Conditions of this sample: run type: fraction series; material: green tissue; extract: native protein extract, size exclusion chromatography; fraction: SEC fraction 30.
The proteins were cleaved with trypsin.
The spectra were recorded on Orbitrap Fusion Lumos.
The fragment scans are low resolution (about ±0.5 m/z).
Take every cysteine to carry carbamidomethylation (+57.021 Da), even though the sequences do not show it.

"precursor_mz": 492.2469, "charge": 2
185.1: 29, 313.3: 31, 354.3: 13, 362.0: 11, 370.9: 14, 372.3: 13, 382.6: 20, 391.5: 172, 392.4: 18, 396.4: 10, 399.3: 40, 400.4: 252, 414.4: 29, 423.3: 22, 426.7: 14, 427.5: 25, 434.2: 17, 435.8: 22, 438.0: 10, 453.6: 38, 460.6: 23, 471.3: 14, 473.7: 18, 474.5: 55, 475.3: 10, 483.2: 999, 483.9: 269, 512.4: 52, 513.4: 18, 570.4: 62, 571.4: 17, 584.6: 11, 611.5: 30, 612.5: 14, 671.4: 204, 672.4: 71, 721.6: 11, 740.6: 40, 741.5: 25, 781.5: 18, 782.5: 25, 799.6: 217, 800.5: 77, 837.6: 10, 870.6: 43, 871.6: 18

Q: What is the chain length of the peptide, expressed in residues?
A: It contains 8 residues.

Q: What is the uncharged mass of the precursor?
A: In daltons, 982.479, from (m/z − 1.00728) × 2.

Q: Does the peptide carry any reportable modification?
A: Yes. Modification(s): oxidation on M6.

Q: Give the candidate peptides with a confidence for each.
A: {"LAQTFM[Oxidation]EK": 0.99}

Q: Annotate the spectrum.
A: y3 (423.3), y4 (570.4), y5 (671.4), y6 (799.6), y6²⁺ (400.4), y7 (870.6), y7²⁺ (435.8), b2 (185.1), b3 (313.3), b4 (414.4), y6-NH3 (782.5), y6-H2O²⁺ (391.5), precursor-H2O²⁺ (483.2), y4 M+1 (571.4), y5 M+1 (672.4), y6 M+1 (800.5), y7 M+1 (871.6)

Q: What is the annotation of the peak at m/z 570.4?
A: mz=570.4; ion=y4; description=the last 4 residues (FMEK), charge 1+